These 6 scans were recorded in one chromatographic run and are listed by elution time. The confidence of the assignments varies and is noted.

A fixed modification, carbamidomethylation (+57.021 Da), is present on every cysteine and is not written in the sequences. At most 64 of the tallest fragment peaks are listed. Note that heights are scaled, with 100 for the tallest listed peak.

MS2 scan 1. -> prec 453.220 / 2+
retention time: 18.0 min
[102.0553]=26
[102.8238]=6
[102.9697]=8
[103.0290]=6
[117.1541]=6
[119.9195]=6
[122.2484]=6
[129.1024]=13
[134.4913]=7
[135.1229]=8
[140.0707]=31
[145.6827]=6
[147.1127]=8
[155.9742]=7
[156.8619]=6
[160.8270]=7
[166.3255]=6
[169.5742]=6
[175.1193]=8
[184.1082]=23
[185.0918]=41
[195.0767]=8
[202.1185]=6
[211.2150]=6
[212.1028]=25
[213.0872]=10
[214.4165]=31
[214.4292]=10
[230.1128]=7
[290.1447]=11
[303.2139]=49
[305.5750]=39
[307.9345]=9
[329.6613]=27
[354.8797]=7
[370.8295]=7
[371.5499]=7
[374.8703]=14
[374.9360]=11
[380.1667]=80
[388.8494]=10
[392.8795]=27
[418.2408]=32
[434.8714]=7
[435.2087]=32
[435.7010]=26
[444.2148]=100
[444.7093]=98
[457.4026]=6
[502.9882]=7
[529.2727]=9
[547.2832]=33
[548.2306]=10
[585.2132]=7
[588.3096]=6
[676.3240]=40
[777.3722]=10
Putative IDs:
1. QTEEDRK 99%
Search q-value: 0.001
Ions assigned: 444.2148 prec-H2O++, 444.7093 prec-NH3++, 380.1667 b6++, 303.2139 y2, 676.3240 y5, 547.2832 y4, 418.2408 y3, 329.6613 y5-H2O++, 102.0553 E immonium, 212.1028 b2-H2O, 129.1024 y1-H2O, 777.3722 y6, 213.0872 b2-NH3, 529.2727 y4-H2O, 147.1127 y1, 230.1128 b2, 585.2132 b5-H2O, 202.1185 a2

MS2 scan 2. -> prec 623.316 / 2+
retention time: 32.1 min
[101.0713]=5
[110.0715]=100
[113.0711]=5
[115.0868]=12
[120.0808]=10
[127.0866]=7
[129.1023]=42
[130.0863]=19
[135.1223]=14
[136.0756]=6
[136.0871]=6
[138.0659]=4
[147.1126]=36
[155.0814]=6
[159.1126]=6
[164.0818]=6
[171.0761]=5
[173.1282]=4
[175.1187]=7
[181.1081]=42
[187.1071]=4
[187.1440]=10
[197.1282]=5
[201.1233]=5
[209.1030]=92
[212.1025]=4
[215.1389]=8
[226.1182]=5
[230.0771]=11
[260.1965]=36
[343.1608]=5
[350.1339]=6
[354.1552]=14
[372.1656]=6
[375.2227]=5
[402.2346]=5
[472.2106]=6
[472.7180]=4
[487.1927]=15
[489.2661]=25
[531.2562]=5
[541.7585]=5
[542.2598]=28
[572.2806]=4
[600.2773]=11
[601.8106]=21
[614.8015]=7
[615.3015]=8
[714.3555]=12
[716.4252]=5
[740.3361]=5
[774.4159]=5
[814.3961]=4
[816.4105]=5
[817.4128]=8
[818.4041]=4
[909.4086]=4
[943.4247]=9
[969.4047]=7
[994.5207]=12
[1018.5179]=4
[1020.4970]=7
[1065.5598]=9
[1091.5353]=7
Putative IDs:
1. HAYDLR[Deamidated]NDIK 90%
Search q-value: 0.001
Protein: Nebulin (Neb, A0A571BF58)
Ions assigned: 110.0715 H immonium, 209.1030 b2, 181.1081 a2, 129.1023 y1-H2O, 147.1126 y1, 260.1965 y2, 489.2661 y4, 130.0863 y1-NH3, 487.1927 b4, 354.1552 b3-H2O, 230.0771 ND internal, 600.2773 b5, 615.3015 prec-NH3++ isotope, 1091.5353 y9-NH3, 969.4047 b8-NH3, 614.8015 prec-NH3++, 1020.4970 y8-NH3, 136.0756 Y immonium, 372.1656 b3, 350.1339 AYD internal, 343.1608 NDI internal, 375.2227 y3, 740.3361 b6-NH3, 572.2806 a5

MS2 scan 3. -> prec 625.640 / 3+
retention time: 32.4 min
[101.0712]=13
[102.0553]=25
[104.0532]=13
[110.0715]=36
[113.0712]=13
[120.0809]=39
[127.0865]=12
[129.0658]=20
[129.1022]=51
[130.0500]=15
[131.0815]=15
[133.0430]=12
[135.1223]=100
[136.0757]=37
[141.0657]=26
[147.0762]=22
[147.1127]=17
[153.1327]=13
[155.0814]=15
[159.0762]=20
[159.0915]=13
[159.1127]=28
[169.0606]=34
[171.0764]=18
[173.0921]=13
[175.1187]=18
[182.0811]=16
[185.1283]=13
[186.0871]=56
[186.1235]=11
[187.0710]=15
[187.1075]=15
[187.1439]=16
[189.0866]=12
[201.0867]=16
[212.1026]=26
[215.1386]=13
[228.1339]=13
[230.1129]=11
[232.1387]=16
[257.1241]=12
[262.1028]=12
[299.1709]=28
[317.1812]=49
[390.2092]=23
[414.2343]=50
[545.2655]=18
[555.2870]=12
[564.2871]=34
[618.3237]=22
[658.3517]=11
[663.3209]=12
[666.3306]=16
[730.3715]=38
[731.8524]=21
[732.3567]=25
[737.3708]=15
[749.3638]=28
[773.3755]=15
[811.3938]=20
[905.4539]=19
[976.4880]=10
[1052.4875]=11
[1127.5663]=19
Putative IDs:
1. GQAGVMGFP[Oxidation]GPKGTAGEP[Oxidation]GK 35%
Ions assigned: 186.0871 b2, 129.1022 y1-H2O, 317.1812 y3, 120.0809 F immonium, 564.2871 y12++, 169.0606 b2-NH3, 299.1709 y3-H2O, 212.1026 GTA-H2O internal, 732.3567 y8, 102.0553 E immonium, 731.8524 y15++, 1127.5663 y12, 147.1127 y1, 666.3306 y14++, 187.1075 y2-NH3, 104.0532 M immonium, 228.1339 AGV internal, 101.0712 Q immonium, 257.1241 b3, 555.2870 y12-H2O++, 230.1129 GTA internal, 186.1235 y2-H2O

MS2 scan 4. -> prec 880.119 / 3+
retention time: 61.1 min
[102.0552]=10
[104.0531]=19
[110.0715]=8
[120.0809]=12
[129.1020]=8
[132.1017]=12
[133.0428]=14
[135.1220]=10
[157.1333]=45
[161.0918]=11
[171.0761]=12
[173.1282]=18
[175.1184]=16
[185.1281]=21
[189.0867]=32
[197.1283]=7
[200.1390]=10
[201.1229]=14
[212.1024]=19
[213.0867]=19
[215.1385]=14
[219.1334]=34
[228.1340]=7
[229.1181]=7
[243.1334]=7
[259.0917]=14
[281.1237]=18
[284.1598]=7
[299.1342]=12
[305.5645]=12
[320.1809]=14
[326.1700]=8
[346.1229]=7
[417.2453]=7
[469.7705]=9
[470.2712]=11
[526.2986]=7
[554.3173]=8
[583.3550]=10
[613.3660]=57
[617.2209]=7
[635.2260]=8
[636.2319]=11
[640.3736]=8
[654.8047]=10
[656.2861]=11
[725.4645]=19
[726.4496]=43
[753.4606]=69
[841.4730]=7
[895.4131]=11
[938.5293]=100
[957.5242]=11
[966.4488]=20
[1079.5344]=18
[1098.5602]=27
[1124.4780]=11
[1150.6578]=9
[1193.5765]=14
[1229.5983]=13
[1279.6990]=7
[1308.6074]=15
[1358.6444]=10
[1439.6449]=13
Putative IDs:
1. ERAILGLPNSVEEMCPDIPVLER via the M+1 peak 99%
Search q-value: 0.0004
Protein: Ryanodine receptor 1 (Ryr1, E9PZQ0)
Ions assigned: 938.5293 y8, 753.4606 b7, 613.3660 y5, 157.1333 AI-CO internal, 726.4496 y6, 1098.5602 y9, 185.1281 AI internal, 725.4645 a7, 213.0867 PD internal, 212.1024 PN internal, 104.0531 M immonium, 281.1237 PNS-H2O internal, 175.1184 y1, 133.0428 C(cam) immonium, 259.0917 EE internal, 201.1229 VE-CO internal, 215.1385 LE-CO internal, 1229.5983 y10, 299.1342 PNS internal, 656.2861 PNSVEE internal, 470.2712 b4, 583.3550 b5, 1358.6444 y11, 102.0552 a1, 469.7705 y8++, 1150.6578 b11, 640.3736 b6, 326.1700 PDI internal, 841.4730 y7, 1279.6990 b12, 243.1334 LE internal, 197.1283 PV internal, 526.2986 b10++, 417.2453 y3, 229.1181 VE internal

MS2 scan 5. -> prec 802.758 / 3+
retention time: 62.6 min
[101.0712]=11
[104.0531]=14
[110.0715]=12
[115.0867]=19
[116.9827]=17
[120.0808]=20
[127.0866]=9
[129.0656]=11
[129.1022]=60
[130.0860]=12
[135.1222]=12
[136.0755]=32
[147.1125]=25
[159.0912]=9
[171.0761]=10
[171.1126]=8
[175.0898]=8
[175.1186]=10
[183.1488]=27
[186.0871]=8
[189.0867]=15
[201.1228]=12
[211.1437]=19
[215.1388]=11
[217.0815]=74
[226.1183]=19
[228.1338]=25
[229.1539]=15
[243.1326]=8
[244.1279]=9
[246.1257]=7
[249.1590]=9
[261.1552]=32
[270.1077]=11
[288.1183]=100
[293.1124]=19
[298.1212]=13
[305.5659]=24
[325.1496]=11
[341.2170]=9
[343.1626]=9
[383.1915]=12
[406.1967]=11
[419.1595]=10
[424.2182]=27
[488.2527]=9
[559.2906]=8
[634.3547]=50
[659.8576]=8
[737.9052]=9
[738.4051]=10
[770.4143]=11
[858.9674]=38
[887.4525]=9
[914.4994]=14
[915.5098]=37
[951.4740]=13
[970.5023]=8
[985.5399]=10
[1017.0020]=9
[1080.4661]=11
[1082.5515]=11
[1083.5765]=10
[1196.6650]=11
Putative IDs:
1. TDAMRLLERPPEFTLPLYNK via the M+2 peak 90%
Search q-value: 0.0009
Protein: Titin (Ttn, A2ASS6)
Ions assigned: 288.1183 b3, 217.0815 b2, 129.1022 y1-H2O, 634.3547 y5, 858.9674 y14++, 915.5098 y15++, 136.0755 Y immonium, 261.1552 y2, 424.2182 y3, 183.1488 LP-CO internal, 147.1125 y1, 120.0808 F immonium, 211.1437 LP internal, 189.0867 a2, 104.0531 M immonium, 130.0860 y1-NH3, 215.1388 TL internal, 270.1077 b3-H2O, 738.4051 y12++ isotope, 419.1595 b4, 737.9052 y12++, 488.2527 PLYN internal, 244.1279 y2-NH3, 243.1326 LE internal, 659.8576 y11++

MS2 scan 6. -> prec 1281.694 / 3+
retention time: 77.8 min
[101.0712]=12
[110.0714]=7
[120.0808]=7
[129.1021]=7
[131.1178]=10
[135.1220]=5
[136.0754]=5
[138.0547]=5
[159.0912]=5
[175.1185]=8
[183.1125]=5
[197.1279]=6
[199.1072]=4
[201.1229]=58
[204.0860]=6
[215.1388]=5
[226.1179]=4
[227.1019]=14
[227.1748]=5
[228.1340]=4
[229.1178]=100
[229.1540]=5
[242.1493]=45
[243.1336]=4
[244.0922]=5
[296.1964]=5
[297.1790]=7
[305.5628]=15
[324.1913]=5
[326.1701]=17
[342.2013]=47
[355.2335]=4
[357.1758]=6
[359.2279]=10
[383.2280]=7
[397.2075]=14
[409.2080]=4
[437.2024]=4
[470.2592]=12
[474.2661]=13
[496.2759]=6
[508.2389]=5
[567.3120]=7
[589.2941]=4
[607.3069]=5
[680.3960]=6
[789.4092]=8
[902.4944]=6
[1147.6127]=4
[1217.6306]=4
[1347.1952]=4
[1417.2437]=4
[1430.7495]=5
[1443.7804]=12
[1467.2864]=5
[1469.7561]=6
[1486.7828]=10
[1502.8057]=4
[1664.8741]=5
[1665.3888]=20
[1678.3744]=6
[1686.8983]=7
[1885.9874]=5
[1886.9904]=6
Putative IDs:
1. DLLQPEVAVALLEAQAGTGHIIDPATSARLTVDEAVR via the M+3 peak 90%
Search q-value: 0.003
Protein: Plectin (Plec, Q9QXS1)
Ions assigned: 229.1178 b2, 201.1229 a2, 342.2013 b3, 242.1493 LQ internal, 326.1701 PEV internal, 227.1019 PE internal, 397.2075 PEVA internal, 474.2661 y4, 470.2592 b4, 101.0712 Q immonium, 175.1185 y1, 789.4092 y7, 567.3120 b5, 110.0714 H immonium, 496.2759 PEVAV internal, 357.1758 PATS internal, 197.1279 LT-H2O internal, 902.4944 y8, 324.1913 b3-H2O, 215.1388 LT internal, 227.1748 LL internal, 589.2941 y5, 199.1072 PE-CO internal, 226.1179 QP internal, 355.2335 LLQ internal, 243.1336 LE internal

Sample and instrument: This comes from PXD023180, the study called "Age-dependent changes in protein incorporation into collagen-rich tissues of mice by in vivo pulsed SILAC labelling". The origin of the sample is Mus musculus. Bone/cartilage: DTT/IAA, 4 M GuHCl, trypsin; plasma and cryomilled skin: urea/SDS extraction, methanol/chloroform precipitation, trypsin; C18 SPE. Nano-LC (50 cm EASY-Spray, 60 min gradient) on Orbitrap Fusion Lumos or Q Exactive HF. The sample: treatment: pulsed SILAC heavy lysine diet. Digested with trypsin. For these spectra the fragmentation method was HCD.